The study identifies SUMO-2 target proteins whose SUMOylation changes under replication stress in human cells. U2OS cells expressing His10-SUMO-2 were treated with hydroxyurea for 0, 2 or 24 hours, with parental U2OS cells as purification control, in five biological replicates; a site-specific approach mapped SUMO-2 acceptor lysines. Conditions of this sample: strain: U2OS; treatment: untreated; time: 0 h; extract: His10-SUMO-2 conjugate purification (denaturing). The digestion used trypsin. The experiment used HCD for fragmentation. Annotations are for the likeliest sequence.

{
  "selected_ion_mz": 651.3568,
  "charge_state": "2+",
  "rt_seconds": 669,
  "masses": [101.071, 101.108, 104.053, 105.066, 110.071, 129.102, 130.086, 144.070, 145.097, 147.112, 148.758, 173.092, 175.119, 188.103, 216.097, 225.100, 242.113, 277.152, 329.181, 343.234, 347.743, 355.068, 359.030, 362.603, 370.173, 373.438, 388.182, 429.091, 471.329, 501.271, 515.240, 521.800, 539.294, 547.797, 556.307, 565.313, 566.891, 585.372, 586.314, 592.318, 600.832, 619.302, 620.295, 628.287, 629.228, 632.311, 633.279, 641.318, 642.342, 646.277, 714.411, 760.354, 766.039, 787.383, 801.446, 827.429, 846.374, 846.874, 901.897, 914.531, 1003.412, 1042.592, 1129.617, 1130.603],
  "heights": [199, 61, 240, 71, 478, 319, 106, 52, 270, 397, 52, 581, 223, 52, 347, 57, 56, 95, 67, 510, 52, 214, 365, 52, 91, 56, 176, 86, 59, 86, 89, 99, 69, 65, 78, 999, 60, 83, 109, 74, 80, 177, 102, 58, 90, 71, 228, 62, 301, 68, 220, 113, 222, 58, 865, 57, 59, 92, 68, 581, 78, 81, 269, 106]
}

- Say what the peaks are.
  147.11 -> y(1) +K; 343.23 -> y(3) +PV; 471.33 -> y(4) +K; 585.37 -> y(5) +N; 714.41 -> y(6) +E; 801.45 -> y(7) +S; 914.53 -> y(8) +L; 1042.59 -> y(9) +Q; 521.80 -> y(9)++; 1129.62 -> y(10) +S; 565.31 -> y(10)++; 600.83 -> y(11)++ +A; 173.09 -> b(2) +TA; 388.18 -> b(4) +SQ; 501.27 -> b(5) +L; 129.10 -> y(1)-H2O; 130.09 -> y(1)-NH3; 556.31 -> y(10)-H2O++; 592.32 -> y(11)-NH3++; 242.11 -> b(3)-H2O; 370.17 -> b(4)-H2O; 145.10 -> a(2); 188.10 -> SQ-CO internal; 216.10 -> SQ internal; 329.18 -> SQL internal; 101.07 -> Imm-Q; 101.11 -> Imm-K

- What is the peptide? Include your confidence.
  * TASQLSENKPVK (almost certain)

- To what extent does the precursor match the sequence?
  Compared with the calculated m/z (651.3566), the error amounts to +0.3 ppm.

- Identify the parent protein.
  NK-tumor recognition protein (NKTR, P30414), residues 570 to 581.

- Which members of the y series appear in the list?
  y1, y3, y4, y5, y6, y7, y8, y9, y10 and y11.

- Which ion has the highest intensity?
  Ion y(10)++ is the peak at m/z 565.313: the last 10 residues (SQLSENKPVK), charge 2+.